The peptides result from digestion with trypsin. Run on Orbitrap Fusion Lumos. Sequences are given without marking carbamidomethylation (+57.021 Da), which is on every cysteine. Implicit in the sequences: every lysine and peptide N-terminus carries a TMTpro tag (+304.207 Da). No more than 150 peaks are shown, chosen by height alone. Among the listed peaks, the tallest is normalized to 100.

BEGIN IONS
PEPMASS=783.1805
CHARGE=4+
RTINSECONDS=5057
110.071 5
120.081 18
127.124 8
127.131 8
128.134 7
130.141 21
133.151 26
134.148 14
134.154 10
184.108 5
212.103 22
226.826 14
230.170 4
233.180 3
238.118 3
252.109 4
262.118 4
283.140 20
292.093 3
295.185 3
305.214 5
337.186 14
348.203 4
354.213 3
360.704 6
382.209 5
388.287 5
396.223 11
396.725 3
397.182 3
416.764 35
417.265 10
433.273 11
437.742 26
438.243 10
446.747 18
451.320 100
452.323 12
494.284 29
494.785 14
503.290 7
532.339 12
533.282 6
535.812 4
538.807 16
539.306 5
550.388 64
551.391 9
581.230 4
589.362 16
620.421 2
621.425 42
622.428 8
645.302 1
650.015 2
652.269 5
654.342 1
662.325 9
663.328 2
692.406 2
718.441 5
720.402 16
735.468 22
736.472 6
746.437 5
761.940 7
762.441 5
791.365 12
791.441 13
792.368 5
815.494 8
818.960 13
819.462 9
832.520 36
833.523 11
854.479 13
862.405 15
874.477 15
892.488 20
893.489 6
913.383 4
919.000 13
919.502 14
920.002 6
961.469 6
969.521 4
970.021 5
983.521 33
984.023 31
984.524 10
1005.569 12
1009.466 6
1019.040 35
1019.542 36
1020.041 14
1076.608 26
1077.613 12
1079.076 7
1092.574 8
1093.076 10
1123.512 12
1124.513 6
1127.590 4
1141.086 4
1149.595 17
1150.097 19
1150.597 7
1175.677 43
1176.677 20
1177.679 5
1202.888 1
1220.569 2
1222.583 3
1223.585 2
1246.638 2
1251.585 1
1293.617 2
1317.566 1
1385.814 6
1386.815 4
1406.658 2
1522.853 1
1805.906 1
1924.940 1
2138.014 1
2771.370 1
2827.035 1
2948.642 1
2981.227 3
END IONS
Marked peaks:
- y1 +K, 451.320
- y2 +V, 550.388
- y3 +A, 621.425
- y4 +N, 735.468
- y5 +P, 832.520
- y5++, 416.764
- b1 +Q, 433.273
- b2 +V, 532.339
- b3 +G, 589.362
- b4 +M, 720.402
- b5 +A, 791.441
- b6 +T, 892.488
- b7 +L, 1005.569
- b8 +A, 1076.608
- b9 +V, 1175.677
- b11 +PI, 1385.814
- b12++ +H, 761.940
- b13++ +N, 818.960
- b14++ +A, 854.479
- b15++ +E, 919.000
- b16++ +E, 983.521
- b17++ +A, 1019.040
- b18++ +F, 1092.574
- b19++ +N, 1149.595
- y4-NH3, 718.441
- y5-NH3, 815.494
- y7-NH3++, 538.807
- b6-H2O, 874.477
- b19-NH3++, 1141.086
- b21-NH3++, 1246.638
- a4, 692.406
- int(NP-CO), 184.108
- int(NP), 212.103
- int(HN), 252.109
- int(FN), 262.118
- int(PNA), 283.140
- int(PIH), 348.203
- int(PNAV), 382.209
- int(NPNA), 397.182
- int(PIHNA), 533.282
- int(PIHNAE), 662.325
- imm H, 110.071
- imm F, 120.081
- tag ion, 305.214
- reporter ion, 127.124
- reporter ion, 127.131
- reporter ion, 128.134
- reporter ion, 130.141
- reporter ion, 133.151
- reporter ion, 134.148
- reporter ion, 134.154
- y5++ M+1, 417.265
- y1 M+1, 452.323
- y7-NH3++ M+1, 539.306
- y2 M+1, 551.391
- y3 M+1, 622.428
- int(PIHNAE) M+1, 663.328
- y4 M+1, 736.472
- b12++ M+1, 762.441
- b13++ M+1, 819.462
- y5 M+1, 833.523
- b6 M+1, 893.489
- b15++ M+1, 919.502
- b15++ M+2, 920.002
- b16++ M+1, 984.023
- b16++ M+2, 984.524
- b17++ M+1, 1019.542
- b17++ M+2, 1020.041
- b8 M+1, 1077.613
- b18++ M+1, 1093.076
- b19++ M+1, 1150.097
- b19++ M+2, 1150.597
- b9 M+1, 1176.677
- b9 M+2, 1177.679
- b11 M+1, 1386.815
Putative peptide: QVGMATLAVPIHNAEEAFNPNAVK
Match probability: 0.99
Mods: only the fixed ones
Theoretical neutral mass: 3128.6938 Da
Precursor mass error: -0.3 ppm
Share of listed intensity explained: 79%
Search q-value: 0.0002
Neutral mass: 3128.693 Da
Order not fixed by the main ion series: P10-I11